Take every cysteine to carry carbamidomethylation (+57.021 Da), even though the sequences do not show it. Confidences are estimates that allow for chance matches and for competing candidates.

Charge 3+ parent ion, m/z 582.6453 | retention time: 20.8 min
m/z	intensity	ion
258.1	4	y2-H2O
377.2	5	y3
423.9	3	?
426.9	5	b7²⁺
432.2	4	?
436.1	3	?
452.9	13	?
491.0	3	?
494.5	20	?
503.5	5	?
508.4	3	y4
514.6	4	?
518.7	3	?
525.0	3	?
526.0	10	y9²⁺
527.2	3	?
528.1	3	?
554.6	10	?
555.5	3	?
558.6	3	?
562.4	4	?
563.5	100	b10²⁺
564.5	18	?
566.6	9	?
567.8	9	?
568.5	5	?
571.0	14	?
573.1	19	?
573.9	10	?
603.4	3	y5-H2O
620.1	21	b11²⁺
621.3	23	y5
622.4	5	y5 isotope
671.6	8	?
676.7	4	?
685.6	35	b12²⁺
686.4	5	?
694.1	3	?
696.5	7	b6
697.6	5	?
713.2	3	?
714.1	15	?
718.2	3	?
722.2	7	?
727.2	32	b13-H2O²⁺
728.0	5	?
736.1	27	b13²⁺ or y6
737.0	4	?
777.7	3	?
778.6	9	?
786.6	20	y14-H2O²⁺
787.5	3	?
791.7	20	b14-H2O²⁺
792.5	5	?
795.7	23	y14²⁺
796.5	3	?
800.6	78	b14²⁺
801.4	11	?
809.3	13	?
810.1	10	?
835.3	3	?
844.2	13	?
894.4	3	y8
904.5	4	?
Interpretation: RPVITERSADLMTEK
Confidence: near certain
PTMs: none
Monoisotopic mass: 1744.9142 Da
Intensity explained: 58%
Cleavages seen: 7 of 14
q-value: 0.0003
Organism: Bacillus subtilis
Neutral mass: 1744.914 Da
Order not shown by the fragments: P2-E6, S8-D10, T13-E14

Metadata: The analysed material came from Bacillus subtilis subsp. subtilis str. 168. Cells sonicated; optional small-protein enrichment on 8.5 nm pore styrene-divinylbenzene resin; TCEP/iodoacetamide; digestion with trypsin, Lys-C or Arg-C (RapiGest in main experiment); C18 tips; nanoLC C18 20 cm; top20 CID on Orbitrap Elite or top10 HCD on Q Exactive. Recorded for this sample: strain: 168 trp+; material: cells (intracellular proteins); extract: Lys-C digest; method: LTQ Orbitrap Elite, CID. enzyme=trypsin. Which fragmentation method? CID. MS2 resolution: low (0.5 m/z tolerance).